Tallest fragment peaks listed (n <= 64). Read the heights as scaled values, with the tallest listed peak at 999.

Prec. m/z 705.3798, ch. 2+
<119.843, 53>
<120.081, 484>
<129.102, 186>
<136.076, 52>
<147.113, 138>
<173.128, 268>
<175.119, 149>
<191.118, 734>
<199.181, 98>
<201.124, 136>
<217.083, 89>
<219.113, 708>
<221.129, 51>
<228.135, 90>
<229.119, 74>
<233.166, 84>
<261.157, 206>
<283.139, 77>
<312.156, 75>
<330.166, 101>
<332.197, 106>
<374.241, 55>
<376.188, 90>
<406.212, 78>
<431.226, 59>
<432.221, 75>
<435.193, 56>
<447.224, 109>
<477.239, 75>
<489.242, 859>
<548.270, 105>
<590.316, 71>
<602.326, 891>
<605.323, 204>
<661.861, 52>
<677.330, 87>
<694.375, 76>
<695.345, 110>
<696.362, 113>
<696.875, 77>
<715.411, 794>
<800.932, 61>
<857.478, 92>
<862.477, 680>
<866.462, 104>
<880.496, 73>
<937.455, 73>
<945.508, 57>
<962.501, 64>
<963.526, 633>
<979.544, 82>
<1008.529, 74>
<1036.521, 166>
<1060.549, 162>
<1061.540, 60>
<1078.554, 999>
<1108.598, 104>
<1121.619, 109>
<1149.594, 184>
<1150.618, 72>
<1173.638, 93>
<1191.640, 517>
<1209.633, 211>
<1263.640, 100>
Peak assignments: 175.119 (y1), 432.221 (y3), 489.242 (y4), 602.326 (y5), 715.411 (y6), 862.477 (y7), 963.526 (y8), 1078.554 (y9), 1191.640 (y10), 219.113 (b2), 332.197 (b3), 447.224 (b4), 548.270 (b5), 695.345 (b6), 945.508 (y8-H2O), 1060.549 (y9-H2O), 1173.638 (y10-H2O), 677.330 (b6-H2O), 191.118 (a2), 201.124 (internal-LD-CO), 217.083 (internal-DT), 229.119 (internal-LD), 312.156 (internal-LDT-H2O), 330.166 (internal-LDT), 376.188 (internal-FLD), 477.239 (internal-FLDT), 120.081 (F immonium)
Interpretation: AFLDTFIIGQER
Estimated confidence: 0.99
PTMs: none | Monoisotopic mass: 1408.7351 Da | Mass error: +7.1 ppm | Bond coverage: 9 of 11 | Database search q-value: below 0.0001 | Observed mass: 1408.745 Da

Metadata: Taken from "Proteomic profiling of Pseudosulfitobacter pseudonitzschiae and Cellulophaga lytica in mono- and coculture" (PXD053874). Species listed for the study: Cellulophaga lytica and Pseudosulfitobacter pseudonitzschiae. Conditions of this sample: material: cells from agar colonies; medium: RMAR agar (1.2% agar). Proteins were proteolysed with trypsin. Spectra from Orbitrap Exploris 480, fragmentation method HCD.